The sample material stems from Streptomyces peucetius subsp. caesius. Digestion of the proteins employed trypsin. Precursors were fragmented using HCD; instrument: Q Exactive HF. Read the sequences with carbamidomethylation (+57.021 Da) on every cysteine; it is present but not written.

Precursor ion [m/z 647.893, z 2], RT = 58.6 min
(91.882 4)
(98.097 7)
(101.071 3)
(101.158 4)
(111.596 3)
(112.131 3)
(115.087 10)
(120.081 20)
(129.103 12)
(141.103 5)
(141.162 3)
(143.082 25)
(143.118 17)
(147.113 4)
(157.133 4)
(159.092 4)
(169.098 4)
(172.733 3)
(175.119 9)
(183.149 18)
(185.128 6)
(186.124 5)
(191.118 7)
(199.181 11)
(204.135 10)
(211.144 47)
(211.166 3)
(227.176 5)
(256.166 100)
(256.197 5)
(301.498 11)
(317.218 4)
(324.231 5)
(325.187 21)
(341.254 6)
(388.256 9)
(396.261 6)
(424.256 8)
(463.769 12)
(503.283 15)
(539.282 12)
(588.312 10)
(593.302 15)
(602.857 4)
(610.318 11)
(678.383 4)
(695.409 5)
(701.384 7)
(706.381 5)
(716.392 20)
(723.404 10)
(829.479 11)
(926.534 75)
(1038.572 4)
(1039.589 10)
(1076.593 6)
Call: AALLPLNVDALGK [very strong]
Mods: none | Formula: C59H103N15O17 | Calculated monoisotopic mass: 1293.7656 Da | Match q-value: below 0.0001 | Order taken from the database: N7-V8
Assigned peaks:
| m/z | ion |
|---|---|
| 115.087 | a2 |
| 129.103 | y1-H2O |
| 143.082 | b2 |
| 147.113 | y1 |
| 157.133 | int(AL-CO) |
| 183.149 | int(LP-CO) |
| 185.128 | int(AL) |
| 186.124 | y2-H2O |
| 199.181 | int(LL-CO) |
| 204.135 | y2 |
| 211.144 | int(LP) |
| 227.176 | int(LL) |
| 256.166 | b3 |
| 317.218 | y3 |
| 324.231 | int(LLP) |
| 325.187 | int(PLN) |
| 388.256 | y4 |
| 424.256 | int(PLNV) |
| 463.769 | y9++ |
| 503.283 | y5 |
| 539.282 | int(PLNVD) |
| 610.318 | int(PLNVDA) |
| 716.392 | y7 |
| 829.479 | y8 |
| 926.534 | y9 |